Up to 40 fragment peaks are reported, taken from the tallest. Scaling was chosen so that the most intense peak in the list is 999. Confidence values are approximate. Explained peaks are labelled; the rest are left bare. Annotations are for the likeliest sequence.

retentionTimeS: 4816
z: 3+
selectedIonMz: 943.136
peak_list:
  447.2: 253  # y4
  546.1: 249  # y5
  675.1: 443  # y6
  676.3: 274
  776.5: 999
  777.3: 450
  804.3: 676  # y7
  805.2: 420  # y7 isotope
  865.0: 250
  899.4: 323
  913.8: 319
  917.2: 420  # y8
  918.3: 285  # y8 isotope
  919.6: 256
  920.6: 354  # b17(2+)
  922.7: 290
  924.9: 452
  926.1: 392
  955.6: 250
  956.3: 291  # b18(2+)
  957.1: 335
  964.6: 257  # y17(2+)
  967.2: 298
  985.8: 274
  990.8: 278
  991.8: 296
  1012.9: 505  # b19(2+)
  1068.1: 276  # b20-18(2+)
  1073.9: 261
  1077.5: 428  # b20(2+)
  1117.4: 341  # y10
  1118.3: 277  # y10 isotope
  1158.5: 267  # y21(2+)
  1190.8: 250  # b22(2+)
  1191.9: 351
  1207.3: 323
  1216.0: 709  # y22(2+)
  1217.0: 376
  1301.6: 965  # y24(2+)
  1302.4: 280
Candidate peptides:
* LLGIDDSDAPTREDLVEALEEVNEGK (0.99)
Chemical formula: C119H195N31O48 | Calculated monoisotopic mass: 2826.3771 Da | Explained intensity: 51% | Cleavages seen: 11 of 25 | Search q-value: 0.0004

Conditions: The digesting enzyme was trypsin. The method of fragmentation was CID. Fragment tolerance: 0.5 m/z.